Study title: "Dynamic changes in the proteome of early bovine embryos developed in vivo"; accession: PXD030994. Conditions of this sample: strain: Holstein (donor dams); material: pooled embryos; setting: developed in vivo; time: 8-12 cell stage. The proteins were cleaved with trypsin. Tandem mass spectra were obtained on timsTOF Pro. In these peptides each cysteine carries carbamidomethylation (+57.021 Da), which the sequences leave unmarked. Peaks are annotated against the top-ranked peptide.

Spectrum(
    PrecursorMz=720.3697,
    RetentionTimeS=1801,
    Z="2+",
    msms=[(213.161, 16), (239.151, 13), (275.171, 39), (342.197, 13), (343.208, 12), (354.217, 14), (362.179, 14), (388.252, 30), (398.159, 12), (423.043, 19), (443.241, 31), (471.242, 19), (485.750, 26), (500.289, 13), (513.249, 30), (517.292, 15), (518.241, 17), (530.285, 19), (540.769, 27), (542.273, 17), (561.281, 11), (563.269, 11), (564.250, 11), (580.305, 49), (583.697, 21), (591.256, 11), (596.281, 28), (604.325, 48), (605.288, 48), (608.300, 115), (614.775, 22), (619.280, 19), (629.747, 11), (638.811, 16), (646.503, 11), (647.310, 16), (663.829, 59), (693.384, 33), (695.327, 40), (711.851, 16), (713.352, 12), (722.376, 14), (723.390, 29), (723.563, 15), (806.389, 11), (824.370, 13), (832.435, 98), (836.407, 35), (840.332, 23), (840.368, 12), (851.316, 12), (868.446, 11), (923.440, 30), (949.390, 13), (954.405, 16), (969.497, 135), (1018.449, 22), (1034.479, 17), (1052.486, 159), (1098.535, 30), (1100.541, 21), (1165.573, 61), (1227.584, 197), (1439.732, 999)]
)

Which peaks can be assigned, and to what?
- 275.171: y2 +QK
- 388.252: y3 +I
- 517.292: y4 +E
- 604.325: y5 +S
- 832.435: y7 +LD
- 969.497: y8 +H
- 1098.535: y9 +E
- 1227.584: y10 +E
- 663.829: y11^2 +V
- 213.161: b2 +LV
- 342.197: b3 +E
- 471.242: b4 +E
- 608.300: b5 +H
- 836.407: b7 +LD
- 923.440: b8 +S
- 1052.486: b9 +E
- 1165.573: b10 +I
- 647.310: b11^2 +Q
- 540.769: y9-H2O^2
- 605.288: y10-H2O^2
- 1034.479: b9-H2O
- 638.811: b11-NH3^2
- 580.305: a5
- 711.851: precursor-NH3^2
- 1439.732: precursor

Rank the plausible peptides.
LVEEHLDSEIQK
Assignment confidence: secure

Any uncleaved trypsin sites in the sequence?
Missed cleavages: none.